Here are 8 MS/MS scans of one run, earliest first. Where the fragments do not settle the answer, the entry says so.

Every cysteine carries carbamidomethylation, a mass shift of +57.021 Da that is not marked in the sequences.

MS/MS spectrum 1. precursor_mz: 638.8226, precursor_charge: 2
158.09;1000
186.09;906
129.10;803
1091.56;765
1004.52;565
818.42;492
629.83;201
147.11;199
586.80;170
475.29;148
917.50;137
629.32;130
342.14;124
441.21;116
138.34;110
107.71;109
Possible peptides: no confident match

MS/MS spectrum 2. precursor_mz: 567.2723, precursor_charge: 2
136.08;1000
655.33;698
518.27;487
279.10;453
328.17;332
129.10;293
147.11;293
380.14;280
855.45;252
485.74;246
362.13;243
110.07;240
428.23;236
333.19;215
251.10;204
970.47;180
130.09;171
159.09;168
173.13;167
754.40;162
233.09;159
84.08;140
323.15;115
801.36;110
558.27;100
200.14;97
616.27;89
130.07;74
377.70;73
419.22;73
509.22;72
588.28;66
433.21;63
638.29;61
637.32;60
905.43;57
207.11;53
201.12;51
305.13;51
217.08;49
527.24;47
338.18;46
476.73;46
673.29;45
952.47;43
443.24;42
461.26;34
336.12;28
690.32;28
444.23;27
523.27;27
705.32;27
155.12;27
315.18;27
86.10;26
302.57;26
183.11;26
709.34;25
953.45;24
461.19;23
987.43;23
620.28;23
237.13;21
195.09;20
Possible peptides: none found

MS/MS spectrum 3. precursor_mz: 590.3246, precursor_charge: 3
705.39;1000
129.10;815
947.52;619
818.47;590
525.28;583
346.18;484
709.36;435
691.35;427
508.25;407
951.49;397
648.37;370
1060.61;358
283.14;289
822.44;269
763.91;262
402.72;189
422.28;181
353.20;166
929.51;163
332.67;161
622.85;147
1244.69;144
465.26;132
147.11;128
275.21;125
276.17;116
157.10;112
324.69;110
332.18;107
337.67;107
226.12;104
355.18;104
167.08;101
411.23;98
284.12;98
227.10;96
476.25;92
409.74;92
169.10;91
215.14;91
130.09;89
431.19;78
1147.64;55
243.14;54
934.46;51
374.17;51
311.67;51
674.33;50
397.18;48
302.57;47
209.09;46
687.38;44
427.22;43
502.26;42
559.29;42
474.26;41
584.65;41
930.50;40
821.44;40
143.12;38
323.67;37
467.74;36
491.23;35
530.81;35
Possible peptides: unknown

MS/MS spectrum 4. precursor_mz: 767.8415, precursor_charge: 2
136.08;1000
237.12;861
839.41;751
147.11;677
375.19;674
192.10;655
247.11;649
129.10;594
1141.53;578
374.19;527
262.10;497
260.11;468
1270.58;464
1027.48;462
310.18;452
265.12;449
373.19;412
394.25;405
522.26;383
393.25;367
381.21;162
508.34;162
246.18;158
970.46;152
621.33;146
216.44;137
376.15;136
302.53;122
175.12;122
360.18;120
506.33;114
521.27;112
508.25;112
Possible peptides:
1) YTENGMSED(+14.02)LAYK - 0.65
2) YTENGMSE(+14.02)DLAYK - 0.25
Matched peaks (first sequence):
129.10,y1-H2O
136.08,imm. Y
147.11,y1
237.12,a2
247.11,b2-H2O
265.12,b2
310.18,y2
376.15,b3-H2O
381.21,y3
839.41,y7
970.46,y8
1027.48,y9
1141.53,y10
1270.58,y11

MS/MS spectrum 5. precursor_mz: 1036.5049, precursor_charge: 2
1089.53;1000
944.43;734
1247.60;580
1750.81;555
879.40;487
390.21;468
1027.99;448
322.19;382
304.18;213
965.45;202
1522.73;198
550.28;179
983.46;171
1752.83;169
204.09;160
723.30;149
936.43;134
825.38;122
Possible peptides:
1) AIHGGNFQGTPIGVSMDNTR - 0.80
2) AIHGGNFQGTPIGVAM(+15.99)DNTR - 0.05
Matched peaks (first sequence):
304.18,b3-H2O
322.19,b3
390.21,y3
550.28,b6
723.30,y6
879.40,y8
944.43,y18 2+
965.45,b10-H2O
983.46,b10
1027.99,prec-NH3 2+
1089.53,y10
1247.60,y12
1522.73,y14
1750.81,y17

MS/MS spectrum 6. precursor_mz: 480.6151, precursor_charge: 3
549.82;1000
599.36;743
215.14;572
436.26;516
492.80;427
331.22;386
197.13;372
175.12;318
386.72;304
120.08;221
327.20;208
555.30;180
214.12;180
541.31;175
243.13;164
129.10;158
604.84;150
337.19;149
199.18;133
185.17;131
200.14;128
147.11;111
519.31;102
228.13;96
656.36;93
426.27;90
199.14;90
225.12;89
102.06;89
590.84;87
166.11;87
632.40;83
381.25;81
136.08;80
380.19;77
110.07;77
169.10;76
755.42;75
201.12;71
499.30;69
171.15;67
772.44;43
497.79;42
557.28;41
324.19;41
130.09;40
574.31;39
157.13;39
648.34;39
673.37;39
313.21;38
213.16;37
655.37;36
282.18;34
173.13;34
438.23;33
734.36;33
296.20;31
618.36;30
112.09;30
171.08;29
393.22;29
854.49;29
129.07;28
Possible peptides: not identified

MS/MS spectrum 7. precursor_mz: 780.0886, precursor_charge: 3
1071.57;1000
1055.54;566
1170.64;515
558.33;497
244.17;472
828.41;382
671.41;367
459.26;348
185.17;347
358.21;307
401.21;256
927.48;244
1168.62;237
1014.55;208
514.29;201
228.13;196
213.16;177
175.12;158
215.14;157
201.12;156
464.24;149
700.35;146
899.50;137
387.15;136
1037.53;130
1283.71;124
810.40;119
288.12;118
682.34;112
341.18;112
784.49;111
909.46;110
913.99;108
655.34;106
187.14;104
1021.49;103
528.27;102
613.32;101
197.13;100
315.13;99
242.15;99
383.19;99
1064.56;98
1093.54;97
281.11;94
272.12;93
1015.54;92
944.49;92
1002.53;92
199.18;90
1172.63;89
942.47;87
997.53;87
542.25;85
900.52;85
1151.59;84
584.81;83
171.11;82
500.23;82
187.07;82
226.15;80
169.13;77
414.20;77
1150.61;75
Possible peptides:
1) LTAEIGENVQIVGDDLLVTNPK - 0.75
Matched peaks:
171.11,internal IG
185.17,internal IV-CO
187.07,internal GE
187.14,a2
197.13,b2-H2O
201.12,internal VT
213.16,internal IV
215.14,b2
226.15,y2-H2O
228.13,internal VQ
242.15,internal QI
244.17,y2
272.12,internal VGD
341.18,y3-NH3
358.21,y3
387.15,internal VGDD
414.20,internal IGEN
459.26,y4
558.33,y5
671.41,y6
784.49,y7
810.40,b8-H2O
828.41,b8
909.46,b9-H2O
927.48,b9
997.53,y9-NH3
1014.55,y9
1037.53,b10-H2O
1055.54,b10
1071.57,y10
1150.61,b11-H2O
1151.59,b11-NH3
1168.62,b11
1170.64,y11
1283.71,y12

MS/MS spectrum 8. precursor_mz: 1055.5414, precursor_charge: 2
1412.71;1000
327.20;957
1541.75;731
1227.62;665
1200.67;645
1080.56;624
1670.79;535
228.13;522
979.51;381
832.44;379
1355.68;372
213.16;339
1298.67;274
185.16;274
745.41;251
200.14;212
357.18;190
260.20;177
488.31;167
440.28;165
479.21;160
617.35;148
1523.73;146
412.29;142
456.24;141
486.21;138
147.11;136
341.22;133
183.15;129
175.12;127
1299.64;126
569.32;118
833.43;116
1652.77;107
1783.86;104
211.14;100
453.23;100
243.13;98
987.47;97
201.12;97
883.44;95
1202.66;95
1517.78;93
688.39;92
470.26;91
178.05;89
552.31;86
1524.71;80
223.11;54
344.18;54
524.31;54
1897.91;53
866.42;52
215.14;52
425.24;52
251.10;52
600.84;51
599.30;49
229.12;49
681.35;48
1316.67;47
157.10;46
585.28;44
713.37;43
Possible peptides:
1) FIIEGAN(+0.98)HPTDPEADEILK - 0.15
2) FIIEGANHPTDPEADEILK at M+1 - 0.10
3) VLAGSIRREMALEEFCTK - 0.05
Matched peaks (first sequence):
147.11,y1
260.20,y2
617.35,y5
688.39,y6
866.42,b8-NH3
883.44,b8
1227.62,y11

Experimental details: The proteins had been digested by trypsin. These spectra were measured on Q Exactive HF.